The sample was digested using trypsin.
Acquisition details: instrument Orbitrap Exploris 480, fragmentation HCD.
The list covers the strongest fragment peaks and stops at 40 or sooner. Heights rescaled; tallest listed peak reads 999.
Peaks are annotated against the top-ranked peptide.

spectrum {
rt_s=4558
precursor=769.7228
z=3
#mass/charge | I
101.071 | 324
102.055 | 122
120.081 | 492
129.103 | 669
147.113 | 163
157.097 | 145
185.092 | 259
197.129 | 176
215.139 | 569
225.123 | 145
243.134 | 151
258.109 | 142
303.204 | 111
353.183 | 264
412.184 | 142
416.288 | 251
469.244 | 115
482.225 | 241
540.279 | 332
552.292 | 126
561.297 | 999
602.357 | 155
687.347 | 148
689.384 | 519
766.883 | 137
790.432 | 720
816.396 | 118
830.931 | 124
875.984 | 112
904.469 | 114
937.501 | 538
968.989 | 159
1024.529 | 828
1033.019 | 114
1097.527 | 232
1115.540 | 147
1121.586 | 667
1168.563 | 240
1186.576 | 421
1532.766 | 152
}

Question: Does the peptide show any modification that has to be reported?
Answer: None to report.

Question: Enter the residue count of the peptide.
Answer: Number of residues: 22.

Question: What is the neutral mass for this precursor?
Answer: The expression (m/z − 1.00728) × 3 evaluates to 2306.147 Da.

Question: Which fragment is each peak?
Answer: y1 +K at 147.113, y3 +GV at 303.204, y4 +L at 416.288, y6 +AD at 602.357, y7 +S at 689.384, y8 +T at 790.432, y9 +F at 937.501, y10 +S at 1024.529, y11 +P at 1121.586, y11^2 at 561.297, y16 at 1532.766, y16^2 at 766.883, y17^2 +K at 830.931, y18^2 +F at 904.469, y19^2 +E at 968.989, y20^2 +Q at 1033.019, b2 +EL at 243.134, b10 at 1115.540, b11 +A at 1186.576, y1-18 at 129.103, y11-18^2 at 552.292, b2-18 at 225.123, b3-18 at 353.183, b4-18 at 482.225, b10-18 at 1097.527, b11-18 at 1168.563, a1 at 102.055, a2 at 215.139, int GV at 157.097, int PS at 185.092, int QE at 258.109, int PAGDA at 412.184, Q immonium at 101.071, F immonium at 120.081

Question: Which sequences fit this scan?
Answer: ELQEFKPAGDAPSFTSADLGVK (confidence 0.99)

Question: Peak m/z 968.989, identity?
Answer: The ion at m/z 968.989 is y19^2, corresponding to the last 19 residues (EFKPAGDAPSFTSADLGVK), charge 2+.

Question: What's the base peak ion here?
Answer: m/z 561.297 is assigned as y11^2, that is, the last 11 residues (PSFTSADLGVK), charge 2+.

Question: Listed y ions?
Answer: y1, y3, y4, y6, y7, y8, y9, y10, y11, y16, y17, y18, y19 and y20.